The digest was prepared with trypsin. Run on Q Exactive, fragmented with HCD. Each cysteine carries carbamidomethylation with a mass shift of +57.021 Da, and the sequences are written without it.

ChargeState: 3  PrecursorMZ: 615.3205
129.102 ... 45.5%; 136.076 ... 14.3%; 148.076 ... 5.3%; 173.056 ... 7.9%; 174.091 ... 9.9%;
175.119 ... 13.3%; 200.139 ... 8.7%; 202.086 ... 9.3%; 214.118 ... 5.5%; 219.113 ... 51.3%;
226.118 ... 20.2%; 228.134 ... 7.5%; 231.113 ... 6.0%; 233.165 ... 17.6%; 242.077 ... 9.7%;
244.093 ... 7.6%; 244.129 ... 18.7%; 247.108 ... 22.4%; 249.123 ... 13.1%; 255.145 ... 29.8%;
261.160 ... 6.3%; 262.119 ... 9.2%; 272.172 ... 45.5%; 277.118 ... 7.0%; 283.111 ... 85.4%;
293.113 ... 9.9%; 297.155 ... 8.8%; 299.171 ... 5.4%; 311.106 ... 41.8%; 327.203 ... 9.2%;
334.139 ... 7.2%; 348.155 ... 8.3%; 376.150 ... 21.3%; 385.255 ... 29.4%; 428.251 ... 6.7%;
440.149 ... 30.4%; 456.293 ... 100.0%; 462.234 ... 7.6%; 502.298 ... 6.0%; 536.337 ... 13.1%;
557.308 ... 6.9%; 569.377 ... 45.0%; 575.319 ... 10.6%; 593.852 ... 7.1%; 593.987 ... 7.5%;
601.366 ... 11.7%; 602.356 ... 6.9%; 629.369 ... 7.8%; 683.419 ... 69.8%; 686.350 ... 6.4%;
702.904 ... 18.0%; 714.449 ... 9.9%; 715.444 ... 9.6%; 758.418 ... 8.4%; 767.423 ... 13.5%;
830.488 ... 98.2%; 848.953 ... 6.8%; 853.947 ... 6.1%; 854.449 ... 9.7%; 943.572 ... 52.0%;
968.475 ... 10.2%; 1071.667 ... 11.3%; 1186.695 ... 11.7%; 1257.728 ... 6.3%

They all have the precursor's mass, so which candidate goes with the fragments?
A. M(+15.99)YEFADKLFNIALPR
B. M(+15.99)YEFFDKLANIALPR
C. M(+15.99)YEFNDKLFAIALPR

Answer A: M(+15.99)YEFADKLFNIALPR. Matched b and y fragment ions: 19 for A, 13 for B and 12 for C.

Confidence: very high, 99%
Ions assigned:
immonium Y 136.076
y1 175.119
int. NI-CO 200.139
int. FA 219.113
int. NI 228.134
int. LF-CO 233.165
int. DK 244.129
b2-CH4SO 247.108
int. EF-CO 249.123
y2-NH3 255.145
int. LF 261.160
int. FN 262.119
y2 272.172
int. EF 277.118
a2 283.111
int. YE 293.113
int. NIA 299.171
b2 311.106
int. FAD 334.139
int. EFA 348.155
b3-CH4SO 376.150
y3 385.255
int. ADKL 428.251
b3 440.149
y4 456.293
int. FADK 462.234
y9^2 536.337
y5 569.377
y10^2 593.852
precursor-CH4SO^3 593.987
y11^2 629.369
y6 683.419
y12^2 702.904
y13-H2O^2 758.418
y13^2 767.423
y7 830.488
y14^2 848.953
y8 943.572
y9 1071.667
y10 1186.695
y11 1257.728